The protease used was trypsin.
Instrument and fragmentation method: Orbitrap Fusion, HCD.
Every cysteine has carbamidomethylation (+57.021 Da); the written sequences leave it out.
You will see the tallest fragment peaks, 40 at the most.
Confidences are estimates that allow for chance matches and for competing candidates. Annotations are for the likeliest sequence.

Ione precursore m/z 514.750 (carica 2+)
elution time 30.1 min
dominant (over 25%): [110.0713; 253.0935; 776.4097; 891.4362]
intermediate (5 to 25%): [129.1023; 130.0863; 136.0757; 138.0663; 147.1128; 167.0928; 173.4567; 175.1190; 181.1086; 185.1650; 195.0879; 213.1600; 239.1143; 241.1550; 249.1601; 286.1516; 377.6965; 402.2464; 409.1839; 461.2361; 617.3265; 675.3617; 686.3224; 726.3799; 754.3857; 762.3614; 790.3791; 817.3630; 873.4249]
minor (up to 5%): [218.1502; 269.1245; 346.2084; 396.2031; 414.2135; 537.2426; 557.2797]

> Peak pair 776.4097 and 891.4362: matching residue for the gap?
The difference is 115.0265, which corresponds to aspartate (D), residue mass 115.0269.

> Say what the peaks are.
  175.1190 y(1)
  402.2464 y(3)
  675.3617 y(5)
  776.4097 y(6)
  891.4362 y(7)
  253.0935 b(2)
  286.1516 y(2)-NH3
  873.4249 y(7)-H2O
  185.1650 internal IV-CO
  213.1600 internal IV
  110.0713 imm H

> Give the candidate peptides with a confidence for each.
{"HDTCIVQR": "firm"}